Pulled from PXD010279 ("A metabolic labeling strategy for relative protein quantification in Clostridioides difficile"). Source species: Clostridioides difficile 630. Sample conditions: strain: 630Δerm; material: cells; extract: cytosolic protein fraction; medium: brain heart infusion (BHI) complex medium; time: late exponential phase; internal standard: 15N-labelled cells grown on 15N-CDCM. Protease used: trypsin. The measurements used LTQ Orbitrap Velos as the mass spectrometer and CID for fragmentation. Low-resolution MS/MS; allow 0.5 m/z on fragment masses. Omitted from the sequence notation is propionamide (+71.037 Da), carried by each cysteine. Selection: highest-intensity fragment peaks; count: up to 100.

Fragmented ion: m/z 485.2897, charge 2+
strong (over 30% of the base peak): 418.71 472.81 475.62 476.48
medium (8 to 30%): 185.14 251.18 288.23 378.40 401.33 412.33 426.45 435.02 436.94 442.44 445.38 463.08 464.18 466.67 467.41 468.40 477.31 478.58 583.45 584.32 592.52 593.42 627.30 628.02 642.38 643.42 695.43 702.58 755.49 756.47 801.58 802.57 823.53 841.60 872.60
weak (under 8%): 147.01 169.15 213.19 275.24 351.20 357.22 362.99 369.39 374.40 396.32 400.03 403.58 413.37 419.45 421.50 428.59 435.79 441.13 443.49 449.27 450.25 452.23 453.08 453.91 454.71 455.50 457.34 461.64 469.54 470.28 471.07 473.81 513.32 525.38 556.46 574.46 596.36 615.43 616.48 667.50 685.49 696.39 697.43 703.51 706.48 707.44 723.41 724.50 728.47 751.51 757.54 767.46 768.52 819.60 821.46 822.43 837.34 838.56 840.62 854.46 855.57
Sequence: PAVQEAVKK (0.99)
PTMs: none
Formula: C43H76N12O13
Mass error: -0.7 ppm
Share of listed intensity explained: 27%
Backbone bonds with an ion: 8 of 8
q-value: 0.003
Protein's organism: Clostridioides difficile
Neutral mass: 968.565 Da
Cleavage: one end was not made by the enzyme
Peak labels:
mz,ion
169.15,b2
275.24,y2
374.40,y3
378.40,b4-H2O
396.32,b4
401.33,y7^2
436.94,y8^2
445.38,y4
476.48,precursor-H2O^2
525.38,b5
556.46,y5-H2O
574.46,y5
596.36,b6
685.49,y6-NH3
695.43,b7
696.39,b7 isotope
702.58,y6
703.51,y6 isotope
801.58,y7
802.57,y7 isotope
823.53,b8
855.57,y8-NH3
872.60,y8